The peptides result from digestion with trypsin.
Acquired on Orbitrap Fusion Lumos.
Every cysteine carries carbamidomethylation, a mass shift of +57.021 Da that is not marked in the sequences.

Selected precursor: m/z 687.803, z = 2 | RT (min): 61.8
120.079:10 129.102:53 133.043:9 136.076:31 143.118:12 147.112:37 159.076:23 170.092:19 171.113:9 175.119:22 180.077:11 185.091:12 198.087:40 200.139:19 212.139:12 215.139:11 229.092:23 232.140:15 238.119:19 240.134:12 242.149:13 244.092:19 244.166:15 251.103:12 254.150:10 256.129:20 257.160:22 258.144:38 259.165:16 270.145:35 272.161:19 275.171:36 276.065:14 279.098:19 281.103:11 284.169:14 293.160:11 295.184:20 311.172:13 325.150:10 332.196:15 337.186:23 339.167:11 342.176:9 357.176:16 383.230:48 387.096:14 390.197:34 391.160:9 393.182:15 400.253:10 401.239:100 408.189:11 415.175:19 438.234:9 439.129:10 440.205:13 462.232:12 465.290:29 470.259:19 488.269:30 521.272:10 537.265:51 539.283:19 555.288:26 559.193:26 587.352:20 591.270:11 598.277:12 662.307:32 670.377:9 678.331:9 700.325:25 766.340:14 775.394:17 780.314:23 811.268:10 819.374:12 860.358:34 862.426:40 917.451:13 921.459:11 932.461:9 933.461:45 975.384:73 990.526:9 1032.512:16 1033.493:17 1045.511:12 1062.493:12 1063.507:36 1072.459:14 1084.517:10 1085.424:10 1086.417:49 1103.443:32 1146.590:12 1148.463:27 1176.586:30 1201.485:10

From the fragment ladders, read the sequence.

The precursor, m/z 687.803 with charge state 2+, has neutral mass 1373.591 Da.

y series, read from the C-terminus, beginning at water plus a proton (19.018):
y1 147.112: +128.094 = K
y2 275.171: +128.059 = Q
y3 390.197: +115.026 = D
y4 537.265: +147.068 = F
y5 700.325: +163.060 = Y
y6 860.358: +160.033 = C(+57.02)
y7 975.384: +115.026 = D
y8 1103.443: +128.059 = Q
Mass difference, last y ion to MH+: 271.16 = residues left unassigned

b ladder as read from the N-terminus, with a proton (1.007) as the base:
b2 159.076: +158.069 = a gap that could be A + S, or G + T
b3 272.161: +113.085 = L/I

Reading, N- to C-terminus: (158.069 Da)LQDCYFDQK (unresolved stretches are given as masses). Mass does not tell L from I, so L stands for either.

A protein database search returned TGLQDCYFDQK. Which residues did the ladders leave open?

The gap of 158.069 is TG, calculated 158.069.
Calculated mass 1373.592 Da; observed 1373.591 Da.

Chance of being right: 99%
Labelled peaks:
975.38,y7+
129.10,y1-H2O+
537.27,y4+
1086.42,y8-NH3+
258.14,y2-NH3+
147.11,y1+
275.17,y2+
390.20,y3+
860.36,y6+
1103.44,y8+
136.08,imm Y
700.33,y5+
159.08,b2+
257.16,y2-H2O+
272.16,b3+
357.18,internal LQD
244.17,a3+
120.08,imm F
1085.42,y8-H2O+
439.13,internal DCY
254.15,b3-H2O+
391.16,internal FDQ
133.04,imm C(cam)